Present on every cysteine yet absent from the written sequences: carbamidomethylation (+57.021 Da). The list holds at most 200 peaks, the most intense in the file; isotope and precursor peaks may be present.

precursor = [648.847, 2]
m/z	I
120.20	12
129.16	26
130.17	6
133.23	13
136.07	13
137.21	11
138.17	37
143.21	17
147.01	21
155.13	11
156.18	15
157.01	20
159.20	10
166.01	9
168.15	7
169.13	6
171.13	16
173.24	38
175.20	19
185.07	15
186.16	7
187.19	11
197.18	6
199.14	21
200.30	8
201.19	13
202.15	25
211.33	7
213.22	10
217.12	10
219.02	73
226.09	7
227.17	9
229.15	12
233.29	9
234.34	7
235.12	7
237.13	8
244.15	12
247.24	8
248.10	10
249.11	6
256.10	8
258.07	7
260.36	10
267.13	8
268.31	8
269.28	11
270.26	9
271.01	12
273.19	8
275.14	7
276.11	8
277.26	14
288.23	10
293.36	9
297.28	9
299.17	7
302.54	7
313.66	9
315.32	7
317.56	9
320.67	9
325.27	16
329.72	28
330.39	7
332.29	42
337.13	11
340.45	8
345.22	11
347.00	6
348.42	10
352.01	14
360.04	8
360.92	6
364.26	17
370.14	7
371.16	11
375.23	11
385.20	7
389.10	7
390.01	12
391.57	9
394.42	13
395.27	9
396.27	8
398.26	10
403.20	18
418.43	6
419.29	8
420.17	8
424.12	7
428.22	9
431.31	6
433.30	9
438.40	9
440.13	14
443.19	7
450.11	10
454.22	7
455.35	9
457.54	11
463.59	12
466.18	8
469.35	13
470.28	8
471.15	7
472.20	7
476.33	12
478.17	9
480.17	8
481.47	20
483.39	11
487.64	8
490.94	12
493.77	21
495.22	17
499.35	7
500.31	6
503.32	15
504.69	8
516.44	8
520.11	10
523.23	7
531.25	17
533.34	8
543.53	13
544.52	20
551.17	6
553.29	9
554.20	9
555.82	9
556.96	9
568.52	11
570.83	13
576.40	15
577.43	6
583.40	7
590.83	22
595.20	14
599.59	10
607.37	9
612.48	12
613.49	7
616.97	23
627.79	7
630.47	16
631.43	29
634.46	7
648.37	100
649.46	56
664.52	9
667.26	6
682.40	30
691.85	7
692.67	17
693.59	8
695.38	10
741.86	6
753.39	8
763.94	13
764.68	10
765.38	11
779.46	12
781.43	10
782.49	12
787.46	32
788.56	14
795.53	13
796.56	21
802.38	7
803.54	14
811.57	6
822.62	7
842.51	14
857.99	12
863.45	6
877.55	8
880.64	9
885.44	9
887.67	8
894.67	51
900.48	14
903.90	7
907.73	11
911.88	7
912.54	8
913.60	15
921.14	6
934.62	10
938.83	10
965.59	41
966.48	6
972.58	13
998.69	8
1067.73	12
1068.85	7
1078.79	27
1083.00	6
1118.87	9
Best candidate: AM[Oxidation]LAVLSEAFTK - confident, 99%
Modified residues: oxidation on M2
Matched intensity: 15%
Bonds covered: 7 of 11
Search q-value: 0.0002
Protein match: Glycine--tRNA ligase (glyQS, Q9RSR5)
Organism: Deinococcus radiodurans
Residues whose order the peaks leave open: A1-M2, S7-E8, A9-F10, T11-K12
Annotation: imm F (120.20); y1-H2O (129.16); b2-H2O (201.19); b2 (219.02); y2 (248.10); b3 (332.29); b4-H2O (385.20); b4 (403.20); y4 (466.18); y6 (682.40); y7 (795.53); y8 (894.67); y9 (965.59); y9 isotope (966.48); y10 (1078.79)

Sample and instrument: The digestion used trypsin. MS/MS fragmentation: HCD. MS2 resolution: low (0.5 m/z tolerance).